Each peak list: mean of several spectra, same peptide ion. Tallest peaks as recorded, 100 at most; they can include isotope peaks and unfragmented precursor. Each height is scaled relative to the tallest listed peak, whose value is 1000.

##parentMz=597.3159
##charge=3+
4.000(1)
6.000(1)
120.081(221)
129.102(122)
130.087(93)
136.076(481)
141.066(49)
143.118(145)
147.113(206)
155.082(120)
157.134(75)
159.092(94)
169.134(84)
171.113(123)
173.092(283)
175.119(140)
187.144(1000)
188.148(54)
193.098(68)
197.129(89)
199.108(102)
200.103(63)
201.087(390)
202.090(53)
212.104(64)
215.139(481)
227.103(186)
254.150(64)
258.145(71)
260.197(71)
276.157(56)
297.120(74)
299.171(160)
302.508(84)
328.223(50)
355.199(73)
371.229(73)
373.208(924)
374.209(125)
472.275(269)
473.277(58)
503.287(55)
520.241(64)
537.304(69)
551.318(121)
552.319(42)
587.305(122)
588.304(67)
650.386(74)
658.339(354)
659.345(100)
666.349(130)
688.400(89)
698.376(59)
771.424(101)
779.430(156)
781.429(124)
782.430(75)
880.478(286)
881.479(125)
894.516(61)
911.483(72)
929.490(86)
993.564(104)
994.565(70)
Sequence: TLLGQQGYGTLADVPEK
Confidence: very strong, 99%
Modifications: none
Molecular formula: C79H128N20O27
Bond coverage: 11 of 16
Order not shown by the fragments: T1-L2, G4-G7, G9-T10
Peak identities: 187.14 -> a2, 373.21 -> y3, 136.08 -> Y immonium, 215.14 -> b2, 658.34 -> y6, 472.28 -> y4, 147.11 -> y1, 227.10 -> internal PE, 299.17 -> internal LGQ, 143.12 -> internal LG-CO, 374.21 -> y3+i, 171.11 -> internal LG, 587.31 -> y5, 129.10 -> y1-H2O, 199.11 -> internal PE-CO, 771.42 -> y7, 659.35 -> y6+i, 130.09 -> y1-NH3, 197.13 -> b2-H2O, 929.49 -> y9, 355.20 -> y3-H2O, 911.48 -> y9-H2O, 258.15 -> y2-H2O, 588.30 -> y5+i, 698.38 -> b7, 473.28 -> y4+i, 276.16 -> y2, 188.15 -> a2+i, 328.22 -> b3

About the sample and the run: Species: Escherichia coli. How were the ions fragmented? By HCD.